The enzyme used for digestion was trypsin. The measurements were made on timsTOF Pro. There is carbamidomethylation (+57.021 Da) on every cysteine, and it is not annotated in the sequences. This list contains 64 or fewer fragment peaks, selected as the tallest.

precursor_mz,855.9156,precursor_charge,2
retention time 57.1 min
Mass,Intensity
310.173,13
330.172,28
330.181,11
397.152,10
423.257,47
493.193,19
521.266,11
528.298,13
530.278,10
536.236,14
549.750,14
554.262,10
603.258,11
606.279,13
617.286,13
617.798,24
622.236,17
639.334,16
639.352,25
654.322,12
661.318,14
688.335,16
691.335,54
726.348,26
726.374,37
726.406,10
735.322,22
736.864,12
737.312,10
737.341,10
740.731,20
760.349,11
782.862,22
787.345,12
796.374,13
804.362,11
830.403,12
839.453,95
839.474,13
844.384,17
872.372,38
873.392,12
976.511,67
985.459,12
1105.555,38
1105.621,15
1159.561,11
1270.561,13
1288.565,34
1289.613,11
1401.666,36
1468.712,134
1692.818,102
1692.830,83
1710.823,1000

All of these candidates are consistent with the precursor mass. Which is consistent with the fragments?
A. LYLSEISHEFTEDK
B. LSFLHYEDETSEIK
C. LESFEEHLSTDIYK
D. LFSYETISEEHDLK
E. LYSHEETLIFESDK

Chosen: C (LESFEEHLSTDIYK). b and y ions with a match: 1 for A, 1 for B, 18 for C, 1 for D and 1 for E.

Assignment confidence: 99%
Peak identities:
- 1710.823: p
- 1468.712: y(12)
- 839.453: y(7)
- 976.511: y(8)
- 691.335: y(11)^2
- 423.257: y(3)
- 1105.555: y(9)
- 872.372: b(7)
- 726.374: y(6)
- 1401.666: b(12)
- 1288.565: b(11)
- 330.172: b(3)
- 726.348: y(12)-17^2
- 617.798: y(10)^2
- 735.322: b(6)
- 782.862: b(13)^2
- 493.193: internal ESFE
- 844.384: a(7)
- 639.334: y(5)
- 310.173: y(2)
- 1270.561: b(11)-18
- 606.279: b(5)
- 985.459: b(8)
- 521.266: y(4)-17